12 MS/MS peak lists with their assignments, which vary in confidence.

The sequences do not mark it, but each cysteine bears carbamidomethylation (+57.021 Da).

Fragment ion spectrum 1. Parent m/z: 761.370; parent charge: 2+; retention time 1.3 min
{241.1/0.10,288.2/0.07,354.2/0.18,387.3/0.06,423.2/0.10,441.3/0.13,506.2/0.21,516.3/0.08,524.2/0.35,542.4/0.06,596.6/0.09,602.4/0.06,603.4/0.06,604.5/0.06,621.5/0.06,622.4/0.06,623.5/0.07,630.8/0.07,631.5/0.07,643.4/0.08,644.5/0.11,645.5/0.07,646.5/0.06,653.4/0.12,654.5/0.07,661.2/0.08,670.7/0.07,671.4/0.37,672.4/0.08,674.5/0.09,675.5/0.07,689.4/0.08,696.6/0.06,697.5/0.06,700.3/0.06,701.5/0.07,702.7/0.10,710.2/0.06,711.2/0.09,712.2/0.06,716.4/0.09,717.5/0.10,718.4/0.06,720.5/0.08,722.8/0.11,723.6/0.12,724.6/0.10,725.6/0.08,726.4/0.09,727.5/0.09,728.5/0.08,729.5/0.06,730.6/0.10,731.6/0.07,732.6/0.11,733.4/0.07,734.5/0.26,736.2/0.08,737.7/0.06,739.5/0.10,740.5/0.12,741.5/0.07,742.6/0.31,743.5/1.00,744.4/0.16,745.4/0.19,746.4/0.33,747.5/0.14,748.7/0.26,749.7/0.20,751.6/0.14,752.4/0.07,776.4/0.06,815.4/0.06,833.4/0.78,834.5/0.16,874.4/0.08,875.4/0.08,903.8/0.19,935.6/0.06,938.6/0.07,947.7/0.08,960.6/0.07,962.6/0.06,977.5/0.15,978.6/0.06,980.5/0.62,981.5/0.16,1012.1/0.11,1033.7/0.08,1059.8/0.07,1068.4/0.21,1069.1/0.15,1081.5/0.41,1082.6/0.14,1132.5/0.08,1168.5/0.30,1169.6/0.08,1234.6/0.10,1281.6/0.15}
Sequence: [Delta:H(2)C(2)]-VDLSTFSDDEVLR, 80%
Matched peaks:
m/z 833.4: y7
m/z 980.5: y8
m/z 1081.5: y9
m/z 671.4: b6-H2O
m/z 524.2: b5-H2O
m/z 746.4: y6
m/z 1168.5: y10
m/z 354.2: b3
m/z 834.5: y7 13C
m/z 981.5: y8 13C
m/z 1281.6: y11
m/z 747.5: y6 13C
m/z 1082.6: y9 13C
m/z 441.3: b4
m/z 423.2: b4-H2O
m/z 1234.6: b11
m/z 241.1: b2
m/z 1169.6: y10 13C
m/z 689.4: b6
m/z 672.4: b6-H2O 13C
m/z 516.3: y4
m/z 288.2: y2
m/z 631.5: y5
m/z 962.6: y8-H2O
m/z 387.3: y3
m/z 776.4: b7
m/z 542.4: b5
m/z 815.4: y7-H2O

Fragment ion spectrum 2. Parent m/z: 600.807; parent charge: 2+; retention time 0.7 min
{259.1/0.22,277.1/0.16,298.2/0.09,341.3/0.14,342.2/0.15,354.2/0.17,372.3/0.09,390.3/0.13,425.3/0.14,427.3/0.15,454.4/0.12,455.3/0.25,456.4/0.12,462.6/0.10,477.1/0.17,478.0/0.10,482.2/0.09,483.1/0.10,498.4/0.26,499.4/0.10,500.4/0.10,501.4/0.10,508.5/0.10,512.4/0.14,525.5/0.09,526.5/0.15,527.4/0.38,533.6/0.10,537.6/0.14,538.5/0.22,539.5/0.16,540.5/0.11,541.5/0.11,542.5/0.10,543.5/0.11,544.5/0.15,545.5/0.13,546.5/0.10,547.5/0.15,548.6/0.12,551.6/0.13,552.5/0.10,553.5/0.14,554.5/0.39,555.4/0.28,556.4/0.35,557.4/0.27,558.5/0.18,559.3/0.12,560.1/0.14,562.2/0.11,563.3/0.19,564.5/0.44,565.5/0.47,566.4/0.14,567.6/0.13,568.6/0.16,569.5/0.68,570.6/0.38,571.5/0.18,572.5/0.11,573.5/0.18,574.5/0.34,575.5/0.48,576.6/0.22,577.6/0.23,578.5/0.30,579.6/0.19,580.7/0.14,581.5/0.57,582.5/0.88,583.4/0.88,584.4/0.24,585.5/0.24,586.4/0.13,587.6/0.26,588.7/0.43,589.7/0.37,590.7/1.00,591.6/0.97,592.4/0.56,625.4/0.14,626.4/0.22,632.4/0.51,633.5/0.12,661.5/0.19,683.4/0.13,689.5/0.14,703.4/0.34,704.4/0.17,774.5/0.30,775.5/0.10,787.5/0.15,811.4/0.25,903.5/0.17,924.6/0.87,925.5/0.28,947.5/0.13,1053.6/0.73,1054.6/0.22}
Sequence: [Acetyl]-AAIEAAGGKIEE, 85%
Matched peaks:
m/z 924.6: b10
m/z 1053.6: b11
m/z 569.5: b6
m/z 632.4: y6
m/z 575.5: y5
m/z 527.4: b11++
m/z 703.4: y7
m/z 774.5: y8
m/z 925.5: b10 13C
m/z 498.4: b5
m/z 811.4: b9
m/z 1054.6: b11 13C
m/z 626.4: b7
m/z 576.6: y5 13C
m/z 259.1: y2-H2O
m/z 704.4: y7 13C
m/z 903.5: y9
m/z 277.1: y2
m/z 544.5: y11++
m/z 427.3: b4
m/z 390.3: y3
m/z 683.4: b8
m/z 633.5: y6 13C
m/z 775.5: y8 13C
m/z 499.4: b5 13C
m/z 298.2: b3

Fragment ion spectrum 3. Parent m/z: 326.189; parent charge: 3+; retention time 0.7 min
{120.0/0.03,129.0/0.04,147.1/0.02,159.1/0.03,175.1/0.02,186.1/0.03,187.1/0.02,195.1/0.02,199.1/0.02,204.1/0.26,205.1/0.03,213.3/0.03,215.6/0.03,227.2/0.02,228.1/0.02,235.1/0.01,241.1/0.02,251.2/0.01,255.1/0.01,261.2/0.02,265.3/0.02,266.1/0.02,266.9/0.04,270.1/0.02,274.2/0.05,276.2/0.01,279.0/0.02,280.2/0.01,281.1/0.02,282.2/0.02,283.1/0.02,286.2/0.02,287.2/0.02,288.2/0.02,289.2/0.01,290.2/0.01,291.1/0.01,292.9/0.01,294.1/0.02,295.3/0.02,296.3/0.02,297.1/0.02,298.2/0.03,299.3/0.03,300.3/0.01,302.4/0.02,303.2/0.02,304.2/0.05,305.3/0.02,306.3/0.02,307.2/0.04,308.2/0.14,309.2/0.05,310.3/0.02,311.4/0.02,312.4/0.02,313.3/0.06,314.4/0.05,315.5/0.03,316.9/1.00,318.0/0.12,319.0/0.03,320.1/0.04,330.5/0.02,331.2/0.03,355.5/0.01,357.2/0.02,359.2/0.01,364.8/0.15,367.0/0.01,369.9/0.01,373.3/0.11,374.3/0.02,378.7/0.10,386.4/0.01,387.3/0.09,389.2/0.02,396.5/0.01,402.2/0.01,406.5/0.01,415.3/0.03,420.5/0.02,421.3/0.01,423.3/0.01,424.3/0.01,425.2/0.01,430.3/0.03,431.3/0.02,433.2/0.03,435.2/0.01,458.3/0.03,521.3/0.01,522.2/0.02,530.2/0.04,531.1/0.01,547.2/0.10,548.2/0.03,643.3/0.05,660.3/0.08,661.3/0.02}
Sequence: FRQ[Deamidated]NLLGK, 85%; alternatively FRQN[Deamidated]LLGK, 15%
Positional isomers that this scan does not fully resolve.
Matched peaks for the first candidate:
m/z 316.9: y3
m/z 204.1: y2
m/z 547.2: b4
m/z 387.3: b6++
m/z 660.3: b5
m/z 304.2: b2
m/z 129.0: y1-H2O
m/z 215.6: y4++
m/z 186.1: y2-H2O
m/z 548.2: b4 13C
m/z 430.3: y4
m/z 433.2: b3
m/z 661.3: b5 13C

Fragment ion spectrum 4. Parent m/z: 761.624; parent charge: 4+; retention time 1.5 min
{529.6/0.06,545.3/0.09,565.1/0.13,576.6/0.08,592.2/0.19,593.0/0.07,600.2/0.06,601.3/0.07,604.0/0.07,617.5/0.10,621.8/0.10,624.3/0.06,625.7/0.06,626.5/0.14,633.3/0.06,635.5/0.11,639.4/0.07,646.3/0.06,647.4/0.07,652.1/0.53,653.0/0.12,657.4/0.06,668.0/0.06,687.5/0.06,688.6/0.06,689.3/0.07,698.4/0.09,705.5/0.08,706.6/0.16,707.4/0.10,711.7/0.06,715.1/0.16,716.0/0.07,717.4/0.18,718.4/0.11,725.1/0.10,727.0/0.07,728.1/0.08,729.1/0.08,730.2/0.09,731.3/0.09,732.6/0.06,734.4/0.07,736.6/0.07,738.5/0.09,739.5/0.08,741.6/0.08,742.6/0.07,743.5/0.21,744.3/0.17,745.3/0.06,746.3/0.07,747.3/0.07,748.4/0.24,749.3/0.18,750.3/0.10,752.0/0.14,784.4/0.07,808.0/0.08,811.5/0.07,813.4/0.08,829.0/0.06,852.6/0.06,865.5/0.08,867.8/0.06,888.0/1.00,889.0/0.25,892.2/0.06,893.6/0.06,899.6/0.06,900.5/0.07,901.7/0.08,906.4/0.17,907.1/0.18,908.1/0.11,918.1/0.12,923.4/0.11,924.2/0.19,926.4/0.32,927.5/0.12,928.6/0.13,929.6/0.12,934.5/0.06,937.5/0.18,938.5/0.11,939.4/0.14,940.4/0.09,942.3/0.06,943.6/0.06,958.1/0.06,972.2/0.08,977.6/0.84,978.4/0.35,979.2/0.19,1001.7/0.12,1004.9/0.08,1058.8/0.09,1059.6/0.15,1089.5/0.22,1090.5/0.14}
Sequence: IIVPGMSDIYPAEDLWLANNNM[Oxidation]GSHLR at M+1, 80%; alternatively IIVPGMSDIYPAEDLWLANNNMGSH[Oxidation]LR at M+1, 15%
Positional isomers that this scan does not fully resolve.
Matched peaks for the first candidate:
m/z 977.6: y17++
m/z 652.1: y17+++
m/z 926.4: b9
m/z 1089.5: b10
m/z 1090.5: b10 13C
m/z 927.5: b9 13C
m/z 698.4: b7

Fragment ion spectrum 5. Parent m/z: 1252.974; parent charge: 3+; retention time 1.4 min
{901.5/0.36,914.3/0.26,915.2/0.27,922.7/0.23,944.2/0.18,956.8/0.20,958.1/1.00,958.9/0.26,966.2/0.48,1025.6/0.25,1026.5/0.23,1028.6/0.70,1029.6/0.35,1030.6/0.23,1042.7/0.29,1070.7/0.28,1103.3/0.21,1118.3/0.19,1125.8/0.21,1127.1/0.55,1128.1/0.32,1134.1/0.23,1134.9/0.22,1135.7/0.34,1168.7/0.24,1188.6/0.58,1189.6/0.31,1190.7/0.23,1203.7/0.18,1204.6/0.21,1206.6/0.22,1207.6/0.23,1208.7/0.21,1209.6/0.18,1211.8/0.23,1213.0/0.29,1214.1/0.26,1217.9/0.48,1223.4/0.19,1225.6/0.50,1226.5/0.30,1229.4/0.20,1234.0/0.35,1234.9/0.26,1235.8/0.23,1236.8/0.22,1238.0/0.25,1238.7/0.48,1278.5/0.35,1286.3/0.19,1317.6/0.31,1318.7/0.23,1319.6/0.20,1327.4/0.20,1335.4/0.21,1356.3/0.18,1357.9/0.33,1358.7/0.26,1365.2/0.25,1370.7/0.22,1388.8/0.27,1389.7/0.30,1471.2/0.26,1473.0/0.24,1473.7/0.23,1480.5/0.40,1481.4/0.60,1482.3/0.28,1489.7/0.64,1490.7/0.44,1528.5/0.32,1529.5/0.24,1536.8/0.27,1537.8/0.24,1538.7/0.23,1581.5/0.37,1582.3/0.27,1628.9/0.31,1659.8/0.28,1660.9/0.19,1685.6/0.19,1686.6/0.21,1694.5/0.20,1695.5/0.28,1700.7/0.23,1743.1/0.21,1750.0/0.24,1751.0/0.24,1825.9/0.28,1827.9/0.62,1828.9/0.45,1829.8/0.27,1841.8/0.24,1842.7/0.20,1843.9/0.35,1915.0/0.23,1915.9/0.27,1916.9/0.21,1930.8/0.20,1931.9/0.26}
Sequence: GN[Deamidated]VINLSLGFSHPVDHQLPAGITAECPTQTEIVLK, 35%; alternatively GNVIN[Deamidated]LSLGFSHPVDHQLPAGITAECPTQTEIVLK, 15%; alternatively GNVINLSLGFSHPVDHQLPAGITAECPTQTEIVLK at M+1, 10%; alternatively GNVINLSLGFSHPVDHQ[Deamidated]LPAGITAECPTQTEIVLK, 10%
Matched peaks for the first candidate:
m/z 1028.6: y9
m/z 1489.7: y13
m/z 1827.9: y17
m/z 1188.6: y10
m/z 1828.9: y17 13C
m/z 1490.7: y13 13C
m/z 1029.6: y9 13C
m/z 1234.0: y34+++
m/z 1528.5: b29++
m/z 1317.6: y11
m/z 1189.6: y10 13C
m/z 1659.8: y15
m/z 1388.8: y12
m/z 1365.2: b26++
m/z 1318.7: y11 13C
m/z 1211.8: b24-H2O++
m/z 1370.7: y12-H2O
m/z 1660.9: y15 13C
m/z 1356.3: b26-H2O++

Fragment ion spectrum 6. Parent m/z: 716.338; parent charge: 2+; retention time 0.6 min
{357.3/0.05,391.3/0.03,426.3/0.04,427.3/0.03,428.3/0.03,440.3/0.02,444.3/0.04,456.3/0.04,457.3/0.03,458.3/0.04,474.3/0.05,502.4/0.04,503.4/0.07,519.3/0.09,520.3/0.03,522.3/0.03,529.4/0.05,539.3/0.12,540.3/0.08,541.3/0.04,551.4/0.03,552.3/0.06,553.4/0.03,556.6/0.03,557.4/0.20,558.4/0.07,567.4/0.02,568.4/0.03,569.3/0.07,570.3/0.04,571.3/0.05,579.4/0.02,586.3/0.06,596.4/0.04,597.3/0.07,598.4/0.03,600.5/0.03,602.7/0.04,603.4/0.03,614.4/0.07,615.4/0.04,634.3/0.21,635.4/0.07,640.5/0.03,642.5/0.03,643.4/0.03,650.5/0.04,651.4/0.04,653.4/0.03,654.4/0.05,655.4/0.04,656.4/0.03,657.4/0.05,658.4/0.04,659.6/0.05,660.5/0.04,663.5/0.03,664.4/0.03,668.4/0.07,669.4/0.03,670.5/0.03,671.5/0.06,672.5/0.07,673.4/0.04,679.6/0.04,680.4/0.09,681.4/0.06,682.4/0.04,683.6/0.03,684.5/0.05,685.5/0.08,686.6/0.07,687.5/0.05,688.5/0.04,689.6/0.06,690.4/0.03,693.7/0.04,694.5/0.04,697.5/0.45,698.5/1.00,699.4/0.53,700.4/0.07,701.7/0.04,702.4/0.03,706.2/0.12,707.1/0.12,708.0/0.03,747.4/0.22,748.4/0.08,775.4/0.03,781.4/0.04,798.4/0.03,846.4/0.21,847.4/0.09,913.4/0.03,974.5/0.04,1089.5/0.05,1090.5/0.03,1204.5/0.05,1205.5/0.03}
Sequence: INDN[Deamidated]QVIDGAESR, 90%; alternatively INDNQ[Deamidated]VIDGAESR, 10%
Positional isomers that this scan does not fully resolve.
Matched peaks for the first candidate:
m/z 747.4: y7
m/z 846.4: y8
m/z 634.3: y6
m/z 707.1: p-H2O++
m/z 519.3: y5
m/z 847.4: y8 13C
m/z 685.5: b6
m/z 748.4: y7 13C
m/z 569.3: b5-NH3
m/z 635.4: y6 13C
m/z 668.4: b6-NH3
m/z 586.3: b5
m/z 1204.5: y11
m/z 1089.5: y10
m/z 458.3: b4
m/z 974.5: y9
m/z 781.4: b7-NH3
m/z 444.3: y4-H2O
m/z 798.4: b7
m/z 669.4: b6-NH3 13C
m/z 520.3: y5 13C
m/z 391.3: y3
m/z 913.4: b8
m/z 1205.5: y11 13C
m/z 1090.5: y10 13C
m/z 440.3: b4-H2O

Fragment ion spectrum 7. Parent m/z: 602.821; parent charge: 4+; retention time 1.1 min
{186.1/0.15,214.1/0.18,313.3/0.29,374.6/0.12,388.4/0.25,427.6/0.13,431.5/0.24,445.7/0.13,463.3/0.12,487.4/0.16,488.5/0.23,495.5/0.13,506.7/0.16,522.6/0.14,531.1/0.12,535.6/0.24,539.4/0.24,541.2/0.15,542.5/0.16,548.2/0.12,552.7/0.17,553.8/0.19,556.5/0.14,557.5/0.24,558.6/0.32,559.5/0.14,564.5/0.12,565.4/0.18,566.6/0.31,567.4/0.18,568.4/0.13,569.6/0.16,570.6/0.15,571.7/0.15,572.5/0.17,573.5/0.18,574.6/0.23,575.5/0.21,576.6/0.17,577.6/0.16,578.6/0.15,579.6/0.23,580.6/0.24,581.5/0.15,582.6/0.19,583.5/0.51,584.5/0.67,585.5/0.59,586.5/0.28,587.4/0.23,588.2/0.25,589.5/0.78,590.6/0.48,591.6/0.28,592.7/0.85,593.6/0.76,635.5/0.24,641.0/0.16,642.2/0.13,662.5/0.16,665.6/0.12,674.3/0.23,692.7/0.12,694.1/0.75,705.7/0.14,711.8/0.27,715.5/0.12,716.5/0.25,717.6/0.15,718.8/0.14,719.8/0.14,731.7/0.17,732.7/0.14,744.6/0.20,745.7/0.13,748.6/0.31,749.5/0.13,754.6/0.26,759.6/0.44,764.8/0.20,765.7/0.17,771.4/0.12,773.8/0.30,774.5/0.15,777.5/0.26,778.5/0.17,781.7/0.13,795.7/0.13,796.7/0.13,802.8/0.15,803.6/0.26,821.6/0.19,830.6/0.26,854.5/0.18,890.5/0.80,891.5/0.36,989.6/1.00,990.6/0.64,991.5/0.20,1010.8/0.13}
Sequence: DIHGVLLLDKPQGMSSNDVLQK at M+1, 99%
Matched peaks:
m/z 592.7: b11-H2O++
m/z 890.5: y8
m/z 694.1: b13++
m/z 759.6: b14++
m/z 891.5: y8 13C
m/z 748.6: b7
m/z 773.8: y14++
m/z 830.6: y15++
m/z 803.6: y7
m/z 388.4: y3
m/z 716.5: y6 or y13++
m/z 635.5: b6
m/z 487.4: y4
m/z 1010.8: b19++
m/z 749.5: b7 13C
m/z 665.6: b12++

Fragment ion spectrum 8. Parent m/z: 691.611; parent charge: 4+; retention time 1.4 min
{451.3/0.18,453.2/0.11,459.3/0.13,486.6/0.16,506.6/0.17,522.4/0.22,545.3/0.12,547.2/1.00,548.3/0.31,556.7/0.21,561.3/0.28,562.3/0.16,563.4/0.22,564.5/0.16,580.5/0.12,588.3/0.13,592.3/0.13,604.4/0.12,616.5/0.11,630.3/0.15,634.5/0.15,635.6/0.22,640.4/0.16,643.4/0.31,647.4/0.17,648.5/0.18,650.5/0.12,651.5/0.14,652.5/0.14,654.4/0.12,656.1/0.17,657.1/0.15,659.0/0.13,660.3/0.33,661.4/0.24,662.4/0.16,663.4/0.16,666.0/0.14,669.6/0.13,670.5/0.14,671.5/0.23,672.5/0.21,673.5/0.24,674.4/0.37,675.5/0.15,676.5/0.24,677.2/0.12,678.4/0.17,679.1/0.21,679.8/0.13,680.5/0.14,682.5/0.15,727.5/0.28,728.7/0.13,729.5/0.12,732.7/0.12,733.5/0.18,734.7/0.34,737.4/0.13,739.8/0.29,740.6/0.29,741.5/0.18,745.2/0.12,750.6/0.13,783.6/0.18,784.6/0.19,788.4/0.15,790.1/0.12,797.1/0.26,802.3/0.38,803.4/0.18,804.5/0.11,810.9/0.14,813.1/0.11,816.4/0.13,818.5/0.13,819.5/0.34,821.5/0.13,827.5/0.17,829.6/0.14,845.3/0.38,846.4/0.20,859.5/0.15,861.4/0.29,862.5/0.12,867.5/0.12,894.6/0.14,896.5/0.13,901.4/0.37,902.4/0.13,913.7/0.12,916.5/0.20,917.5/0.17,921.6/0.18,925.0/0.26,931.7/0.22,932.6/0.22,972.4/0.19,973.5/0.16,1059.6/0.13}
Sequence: FAGDLGQLVAAQNPALAQ[Ammonia-loss]VAGQIPSDTK, 65%
Matched peaks:
m/z 547.2: y5
m/z 802.3: b8
m/z 845.3: y8
m/z 901.4: b9
m/z 819.5: b17++
m/z 660.3: y6
m/z 548.3: y5 13C
m/z 561.3: b6
m/z 727.5: b15++
m/z 916.5: y9
m/z 846.4: y8 13C
m/z 972.4: b10
m/z 803.4: b8 13C
m/z 788.4: y7
m/z 902.4: b9 13C
m/z 896.5: y18++

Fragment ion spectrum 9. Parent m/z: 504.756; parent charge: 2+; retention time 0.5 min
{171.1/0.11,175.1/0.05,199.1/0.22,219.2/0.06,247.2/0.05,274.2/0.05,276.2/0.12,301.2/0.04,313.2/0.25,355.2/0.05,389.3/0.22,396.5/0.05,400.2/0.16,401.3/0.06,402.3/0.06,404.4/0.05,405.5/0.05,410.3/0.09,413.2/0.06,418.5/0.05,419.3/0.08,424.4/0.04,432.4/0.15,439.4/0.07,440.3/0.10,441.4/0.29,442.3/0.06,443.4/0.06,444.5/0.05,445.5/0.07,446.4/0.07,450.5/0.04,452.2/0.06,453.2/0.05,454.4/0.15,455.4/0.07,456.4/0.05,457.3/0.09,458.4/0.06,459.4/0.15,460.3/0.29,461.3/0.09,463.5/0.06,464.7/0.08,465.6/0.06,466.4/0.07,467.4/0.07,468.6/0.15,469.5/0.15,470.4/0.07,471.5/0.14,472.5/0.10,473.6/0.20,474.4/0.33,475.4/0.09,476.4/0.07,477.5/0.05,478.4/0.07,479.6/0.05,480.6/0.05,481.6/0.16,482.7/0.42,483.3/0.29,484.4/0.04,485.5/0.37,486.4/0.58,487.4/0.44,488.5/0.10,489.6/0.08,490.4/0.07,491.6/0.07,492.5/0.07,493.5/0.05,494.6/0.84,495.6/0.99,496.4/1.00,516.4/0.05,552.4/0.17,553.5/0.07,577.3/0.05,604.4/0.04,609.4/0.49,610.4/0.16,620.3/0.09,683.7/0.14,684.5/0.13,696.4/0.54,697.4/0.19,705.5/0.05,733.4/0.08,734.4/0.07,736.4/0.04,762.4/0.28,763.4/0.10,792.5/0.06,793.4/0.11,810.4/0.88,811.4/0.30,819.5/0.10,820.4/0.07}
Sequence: [Delta:H(2)C(2)]-TANSGYLTR, 75%
Matched peaks:
m/z 495.6: p-H2O++
m/z 810.4: y7
m/z 696.4: y6
m/z 609.4: y5
m/z 811.4: y7 13C
m/z 441.4: y8++
m/z 313.2: b3
m/z 199.1: b2
m/z 389.3: y3
m/z 697.4: y6 13C
m/z 552.4: y4
m/z 400.2: b4
m/z 610.4: y5 13C
m/z 276.2: y2
m/z 171.1: a2
m/z 793.4: y7-NH3
m/z 440.3: b5-NH3
m/z 620.3: b6
m/z 457.3: b5
m/z 733.4: b7
m/z 553.5: y4 13C
m/z 792.5: y7-H2O
m/z 401.3: b4 13C
m/z 175.1: y1

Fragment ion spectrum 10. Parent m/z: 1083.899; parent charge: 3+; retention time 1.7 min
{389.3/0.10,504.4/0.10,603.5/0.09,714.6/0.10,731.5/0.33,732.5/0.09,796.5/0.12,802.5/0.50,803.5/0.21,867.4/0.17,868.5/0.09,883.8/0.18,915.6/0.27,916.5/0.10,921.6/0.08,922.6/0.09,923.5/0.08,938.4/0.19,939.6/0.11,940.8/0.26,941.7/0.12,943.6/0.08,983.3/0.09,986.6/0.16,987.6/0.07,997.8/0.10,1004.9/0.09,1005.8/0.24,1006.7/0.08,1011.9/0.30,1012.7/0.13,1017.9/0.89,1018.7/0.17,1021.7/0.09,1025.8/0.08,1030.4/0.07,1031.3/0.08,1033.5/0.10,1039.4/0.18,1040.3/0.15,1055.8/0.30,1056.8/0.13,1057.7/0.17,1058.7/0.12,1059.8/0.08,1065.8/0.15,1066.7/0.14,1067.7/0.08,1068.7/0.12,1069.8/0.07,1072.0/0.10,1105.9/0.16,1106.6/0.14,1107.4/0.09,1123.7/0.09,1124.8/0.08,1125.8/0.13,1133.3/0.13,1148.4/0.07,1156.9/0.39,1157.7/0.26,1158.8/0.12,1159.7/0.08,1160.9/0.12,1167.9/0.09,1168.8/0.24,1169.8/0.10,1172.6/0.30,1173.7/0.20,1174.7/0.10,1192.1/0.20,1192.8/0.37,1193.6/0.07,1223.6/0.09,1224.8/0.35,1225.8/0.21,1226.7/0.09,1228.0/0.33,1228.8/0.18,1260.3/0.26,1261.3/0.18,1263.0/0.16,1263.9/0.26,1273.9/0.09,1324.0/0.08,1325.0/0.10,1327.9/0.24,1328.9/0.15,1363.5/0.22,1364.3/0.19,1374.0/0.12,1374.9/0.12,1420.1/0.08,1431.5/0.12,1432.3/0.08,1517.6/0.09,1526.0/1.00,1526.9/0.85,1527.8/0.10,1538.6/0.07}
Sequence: AQPDLAEAAATTTENPLQK[Methyl]IDAALAQVDTLR, 55%; alternatively AQPDLAEAAATTTE[Methyl]NPLQKIDAALAQVDTLR, 20%; alternatively AQPDLAEAAATTTENPLQKID[Methyl]AALAQVDTLR, 15%
Positional isomers that this scan does not fully resolve.
Matched peaks for the first candidate:
m/z 1526.0: y29++
m/z 1017.9: y29+++
m/z 802.5: y7
m/z 1156.9: y21++
m/z 1224.8: b24++
m/z 731.5: y6
m/z 1228.0: y23++
m/z 1055.8: y19++
m/z 1172.6: y11
m/z 915.6: y8
m/z 940.8: y17++
m/z 1260.3: b25++
m/z 1327.9: y25++
m/z 1363.5: y26++
m/z 803.5: y7 13C
m/z 1173.7: y11 13C
m/z 1192.1: y22++
m/z 938.4: b10
m/z 883.8: y16++
m/z 1039.4: b11 or b20++
m/z 867.4: b9
m/z 1057.7: y10
m/z 986.6: y9
m/z 1058.7: y10 13C
m/z 1431.5: b28++
m/z 1374.0: b27++
m/z 796.5: b8
m/z 939.6: b10 13C
m/z 389.3: y3
m/z 504.4: y4
m/z 916.5: y8 13C
m/z 868.5: b9 13C
m/z 983.3: b19++
m/z 732.5: y6 13C
m/z 1223.6: b13-H2O
m/z 603.5: y5
m/z 921.6: b10-NH3
m/z 1420.1: y27++
m/z 987.6: y9 13C
m/z 1538.6: b30++

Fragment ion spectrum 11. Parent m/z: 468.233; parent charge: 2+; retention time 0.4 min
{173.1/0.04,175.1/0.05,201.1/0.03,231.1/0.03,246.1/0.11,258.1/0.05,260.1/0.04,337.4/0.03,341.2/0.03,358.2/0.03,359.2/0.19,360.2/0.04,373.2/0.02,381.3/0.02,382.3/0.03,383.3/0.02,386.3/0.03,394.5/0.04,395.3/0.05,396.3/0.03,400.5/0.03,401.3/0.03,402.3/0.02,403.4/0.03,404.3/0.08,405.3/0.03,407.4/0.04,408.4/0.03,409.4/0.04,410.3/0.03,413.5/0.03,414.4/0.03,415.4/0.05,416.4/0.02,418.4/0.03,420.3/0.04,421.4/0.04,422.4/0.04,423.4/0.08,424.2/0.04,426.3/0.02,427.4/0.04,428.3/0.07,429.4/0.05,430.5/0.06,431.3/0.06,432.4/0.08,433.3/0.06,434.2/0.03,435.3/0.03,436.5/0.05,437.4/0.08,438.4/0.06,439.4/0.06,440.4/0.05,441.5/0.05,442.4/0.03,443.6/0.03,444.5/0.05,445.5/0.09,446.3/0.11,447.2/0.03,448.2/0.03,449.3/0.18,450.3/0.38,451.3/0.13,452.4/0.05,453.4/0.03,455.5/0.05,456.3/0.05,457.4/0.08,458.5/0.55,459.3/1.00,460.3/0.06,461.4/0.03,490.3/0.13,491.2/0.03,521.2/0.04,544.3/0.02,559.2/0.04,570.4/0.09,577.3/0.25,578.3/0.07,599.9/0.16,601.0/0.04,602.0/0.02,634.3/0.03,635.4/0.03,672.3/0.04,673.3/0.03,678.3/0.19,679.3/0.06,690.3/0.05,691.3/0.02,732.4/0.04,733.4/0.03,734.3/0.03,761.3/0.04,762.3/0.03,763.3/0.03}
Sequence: AGQ[Deamidated]TSMIAR, 98%
Matched peaks:
m/z 459.3: p-H2O++
m/z 577.3: y5
m/z 359.2: y3
m/z 678.3: y6
m/z 490.3: y4
m/z 246.1: y2
m/z 446.3: b5
m/z 578.3: y5 13C
m/z 679.3: y6 13C
m/z 690.3: b7
m/z 175.1: y1
m/z 258.1: b3
m/z 360.2: y3 13C
m/z 761.3: b8
m/z 672.3: b7-H2O
m/z 491.2: y4 13C
m/z 447.2: b5 13C
m/z 691.3: b7 13C

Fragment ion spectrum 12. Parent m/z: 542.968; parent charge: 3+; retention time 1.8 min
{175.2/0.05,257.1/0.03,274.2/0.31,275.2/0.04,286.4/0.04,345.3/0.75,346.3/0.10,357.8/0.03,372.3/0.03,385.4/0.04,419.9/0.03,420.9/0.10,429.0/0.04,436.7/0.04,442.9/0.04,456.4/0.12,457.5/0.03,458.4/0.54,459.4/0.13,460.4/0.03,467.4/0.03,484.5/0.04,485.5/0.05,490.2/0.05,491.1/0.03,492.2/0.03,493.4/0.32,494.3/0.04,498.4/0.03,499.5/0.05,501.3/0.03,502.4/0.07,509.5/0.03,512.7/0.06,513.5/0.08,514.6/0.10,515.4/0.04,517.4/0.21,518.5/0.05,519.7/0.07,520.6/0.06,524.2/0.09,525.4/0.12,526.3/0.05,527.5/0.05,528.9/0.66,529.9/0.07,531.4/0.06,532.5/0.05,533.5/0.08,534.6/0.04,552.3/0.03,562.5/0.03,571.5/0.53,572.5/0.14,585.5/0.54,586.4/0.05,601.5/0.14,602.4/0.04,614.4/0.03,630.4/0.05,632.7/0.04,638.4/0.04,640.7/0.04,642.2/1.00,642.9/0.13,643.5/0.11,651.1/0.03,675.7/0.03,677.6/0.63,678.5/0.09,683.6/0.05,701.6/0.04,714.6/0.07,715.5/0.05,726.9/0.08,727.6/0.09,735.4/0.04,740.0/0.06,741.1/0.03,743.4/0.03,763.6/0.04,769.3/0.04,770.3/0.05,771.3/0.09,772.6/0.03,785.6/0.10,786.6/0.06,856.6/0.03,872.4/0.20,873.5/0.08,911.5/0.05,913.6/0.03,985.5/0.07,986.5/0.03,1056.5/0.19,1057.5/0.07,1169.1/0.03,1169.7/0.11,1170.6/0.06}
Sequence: [Acetyl]-TLDELEELAILAVR, 65%
Matched peaks:
m/z 642.2: b11++ or y6
m/z 345.3: y3
m/z 528.9: b9++
m/z 677.6: b12++
m/z 458.4: y4
m/z 585.5: b10++
m/z 571.5: y5
m/z 493.4: b8++
m/z 274.2: y2
m/z 872.4: b7
m/z 1056.5: b9
m/z 572.5: y5 13C
m/z 459.4: y4 13C
m/z 1169.7: b10
m/z 873.5: b7 13C
m/z 1057.5: b9 13C
m/z 985.5: b8
m/z 1170.6: b10 13C
m/z 175.2: y1
m/z 442.9: y8++
m/z 743.4: b6
m/z 614.4: b5
m/z 986.5: b8 13C
m/z 501.3: b4

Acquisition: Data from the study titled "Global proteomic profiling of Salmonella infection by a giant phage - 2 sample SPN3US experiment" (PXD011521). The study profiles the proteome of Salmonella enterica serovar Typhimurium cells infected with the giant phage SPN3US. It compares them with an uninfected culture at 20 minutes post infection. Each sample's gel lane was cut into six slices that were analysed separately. Proteins were proteolysed with trypsin. The instrument was LTQ Orbitrap Velos. Expect fragment mass errors of up to 0.5 m/z.